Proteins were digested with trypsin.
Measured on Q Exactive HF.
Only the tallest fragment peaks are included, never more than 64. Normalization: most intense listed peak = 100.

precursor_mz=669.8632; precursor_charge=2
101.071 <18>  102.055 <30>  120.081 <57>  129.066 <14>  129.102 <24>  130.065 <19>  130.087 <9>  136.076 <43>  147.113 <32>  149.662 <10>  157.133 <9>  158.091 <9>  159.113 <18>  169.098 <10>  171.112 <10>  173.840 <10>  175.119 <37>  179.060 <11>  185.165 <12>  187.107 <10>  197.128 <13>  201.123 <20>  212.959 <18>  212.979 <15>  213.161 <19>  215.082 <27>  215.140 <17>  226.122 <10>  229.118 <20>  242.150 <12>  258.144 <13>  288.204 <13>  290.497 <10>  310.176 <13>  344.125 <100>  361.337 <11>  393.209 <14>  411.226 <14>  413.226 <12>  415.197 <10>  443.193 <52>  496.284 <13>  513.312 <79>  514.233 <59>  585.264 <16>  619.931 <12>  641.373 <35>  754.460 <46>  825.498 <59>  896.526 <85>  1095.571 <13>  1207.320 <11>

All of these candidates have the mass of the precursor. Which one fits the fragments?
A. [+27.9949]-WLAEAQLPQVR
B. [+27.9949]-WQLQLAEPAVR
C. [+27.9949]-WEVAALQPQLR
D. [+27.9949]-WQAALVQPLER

C, [+27.9949]-WEVAALQPQLR.

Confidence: 0.90
Marked peaks:
m/z 344.125: b2
m/z 896.526: y8
m/z 513.312: y4
m/z 514.233: b4
m/z 825.498: y7
m/z 443.193: b3
m/z 754.460: y6
m/z 175.119: y1
m/z 641.373: y5
m/z 102.055: E immonium
m/z 215.082: b1
m/z 201.123: internal-EV-CO
m/z 229.118: internal-EV
m/z 101.071: Q immonium
m/z 585.264: b5
m/z 496.284: y4-NH3
m/z 288.204: y2
m/z 242.150: internal-LQ
m/z 171.112: internal-VA
m/z 415.197: a3
m/z 158.091: y1-NH3